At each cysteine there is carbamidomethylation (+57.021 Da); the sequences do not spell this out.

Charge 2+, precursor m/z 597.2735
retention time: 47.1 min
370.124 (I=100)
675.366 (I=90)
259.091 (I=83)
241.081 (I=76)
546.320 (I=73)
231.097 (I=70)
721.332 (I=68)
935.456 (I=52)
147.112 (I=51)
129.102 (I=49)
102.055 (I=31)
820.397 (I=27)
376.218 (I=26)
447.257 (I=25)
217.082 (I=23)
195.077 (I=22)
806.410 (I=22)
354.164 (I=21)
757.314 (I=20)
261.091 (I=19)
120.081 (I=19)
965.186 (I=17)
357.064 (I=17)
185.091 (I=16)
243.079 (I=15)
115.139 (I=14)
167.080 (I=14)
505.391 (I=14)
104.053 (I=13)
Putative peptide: EEEMEVATQK - 99%
Elemental formula: C48H80N12O21S
Monoisotopic mass: 1192.5282 Da
Cleavages seen: 7 of 9
Measured neutral mass: 1192.532 Da
Stretches of unproven order: T8-Q9
Labelled peaks: 147.112 y1+; 376.218 y3+; 447.257 y4+; 546.320 y5+; 675.366 y6+; 806.410 y7+; 935.456 y8+; 259.091 b2+; 129.102 y1-H2O+; 241.081 b2-H2O+; 370.124 b3-H2O+; 102.055 a1+; 231.097 a2+; 243.079 int. EM-H2O; 261.091 int. EM; 104.053 imm(M)

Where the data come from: The biological material was derived from Homo sapiens. The sample: material: colorectal tissue, microdissected cells (FFPE); clinical group: cancer. Cleaved with trypsin. Method used for fragmentation: HCD.